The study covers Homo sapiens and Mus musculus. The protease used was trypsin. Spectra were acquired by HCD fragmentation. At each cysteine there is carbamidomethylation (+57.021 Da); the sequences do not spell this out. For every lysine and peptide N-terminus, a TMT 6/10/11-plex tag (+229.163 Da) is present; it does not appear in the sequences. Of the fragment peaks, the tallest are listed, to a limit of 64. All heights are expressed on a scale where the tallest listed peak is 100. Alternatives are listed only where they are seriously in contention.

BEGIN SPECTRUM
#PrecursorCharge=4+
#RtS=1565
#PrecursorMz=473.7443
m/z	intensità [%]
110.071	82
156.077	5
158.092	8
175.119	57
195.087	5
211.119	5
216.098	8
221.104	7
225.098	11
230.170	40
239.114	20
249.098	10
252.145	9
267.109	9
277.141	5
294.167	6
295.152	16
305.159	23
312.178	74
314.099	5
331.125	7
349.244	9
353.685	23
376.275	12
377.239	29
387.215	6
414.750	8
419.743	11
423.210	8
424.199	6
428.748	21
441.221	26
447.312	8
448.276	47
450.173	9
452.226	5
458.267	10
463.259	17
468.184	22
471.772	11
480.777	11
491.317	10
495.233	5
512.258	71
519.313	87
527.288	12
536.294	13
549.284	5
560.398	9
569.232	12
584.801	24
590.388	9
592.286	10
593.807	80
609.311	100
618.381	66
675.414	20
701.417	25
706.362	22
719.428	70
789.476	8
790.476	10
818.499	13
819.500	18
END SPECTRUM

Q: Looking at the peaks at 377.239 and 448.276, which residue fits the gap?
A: The gap comes to 71.037. The residue that fits is alanine (A), residue mass 71.037.

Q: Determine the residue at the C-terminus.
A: Arginine [R].

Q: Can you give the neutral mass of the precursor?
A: The expression (m/z − 1.00728) × 4 evaluates to 1890.948 Da.

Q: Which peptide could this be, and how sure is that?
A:
1. FAAVTHSQDPPAEHR, 0.99

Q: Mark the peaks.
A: y1 (175.119) | y2 (312.178) | y3 (441.221) | y4 (512.258) | y5 (609.311) | y5^2+ (305.159) | y6 (706.362) | y6^2+ (353.685) | b1 (377.239) | b2 (448.276) | b3 (519.313) | b4 (618.381) | b5 (719.428) | b6^2+ (428.748) | b8^2+ (536.294) | b9^2+ (593.807) | y1-NH3 (158.092) | y2-H2O (294.167) | y2-NH3 (295.152) | y3-H2O (423.210) | y3-NH3 (424.199) | y4-NH3 (495.233) | y5-NH3 (592.286) | b5-H2O (701.417) | b6-H2O^2+ (419.743) | b7-H2O^2+ (463.259) | b8-H2O^2+ (527.288) | b9-H2O^2+ (584.801) | a1 (349.244) | a3 (491.317) | a4 (590.388) | int TH-CO (211.119) | int SQ (216.098) | int TH-H2O (221.104) | int HS (225.098) | int TH (239.114) | int EH-H2O (249.098) | int EH (267.109) | int SQD (331.125) | int HSQD (468.184) | immonium H (110.071) | tag ion (230.170)

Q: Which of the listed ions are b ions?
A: b1, b2, b3, b4, b5, b6, b8 and b9.

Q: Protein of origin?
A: Major facilitator superfamily domain-containing protein 10 (Mfsd10, Q9D2V8, Mus musculus), residues 255 to 269.

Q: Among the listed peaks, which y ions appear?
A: y1, y2, y3, y4, y5 and y6.

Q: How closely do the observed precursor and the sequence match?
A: The deviation from the calculated m/z of 473.7458 is -3.1 ppm.